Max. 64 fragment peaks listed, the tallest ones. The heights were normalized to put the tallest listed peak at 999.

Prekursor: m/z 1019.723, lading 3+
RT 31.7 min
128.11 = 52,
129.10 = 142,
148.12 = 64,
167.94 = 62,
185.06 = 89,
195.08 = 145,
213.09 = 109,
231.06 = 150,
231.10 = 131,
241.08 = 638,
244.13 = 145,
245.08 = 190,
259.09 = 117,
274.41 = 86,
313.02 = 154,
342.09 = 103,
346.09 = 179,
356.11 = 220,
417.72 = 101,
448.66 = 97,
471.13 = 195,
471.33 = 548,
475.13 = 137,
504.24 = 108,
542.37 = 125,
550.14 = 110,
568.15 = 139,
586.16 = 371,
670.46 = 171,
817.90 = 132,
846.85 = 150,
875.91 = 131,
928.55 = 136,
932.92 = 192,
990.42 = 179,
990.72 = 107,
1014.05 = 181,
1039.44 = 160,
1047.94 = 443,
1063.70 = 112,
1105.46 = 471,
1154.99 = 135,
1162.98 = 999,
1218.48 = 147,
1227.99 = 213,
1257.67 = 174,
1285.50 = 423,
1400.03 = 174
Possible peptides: {"EEDDDEDDDDDDFDDEEAEEKAPVKK": "probable, 90%"}
Modified residues: none
Formula: C122H177N29O63
Theoretical neutral mass: 3056.1538 Da
Protein match: Nucleophosmin (NPM1, P06748)
Protein's organism: Homo sapiens
Measured neutral mass: 3056.147 Da
Order not fixed by the main ion series: D3-E6, F13-D15, E16-A18, P23-K26
Fragment assignments:
m/z 129.10: y1-H2O
m/z 231.06: DD internal
m/z 231.10: a2
m/z 241.08: b2-H2O
m/z 245.08: ED internal
m/z 259.09: b2
m/z 346.09: DDD internal
m/z 356.11: b3-H2O
m/z 471.13: b4-H2O
m/z 471.33: y4
m/z 475.13: EDDD internal
m/z 542.37: y5
m/z 586.16: b5-H2O
m/z 670.46: y6
m/z 817.90: y14 2+
m/z 928.55: y8
m/z 932.92: y16 2+
m/z 990.42: y17 2+
m/z 1014.05: p-NH3 3+
m/z 1039.44: y18-NH3 2+
m/z 1047.94: y18 2+
m/z 1105.46: y19 2+
m/z 1162.98: y20 2+
m/z 1218.48: y21-H2O 2+
m/z 1257.67: y11
m/z 1400.03: y24 2+

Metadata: The sample under study is from Homo sapiens. Fragmentation by HCD.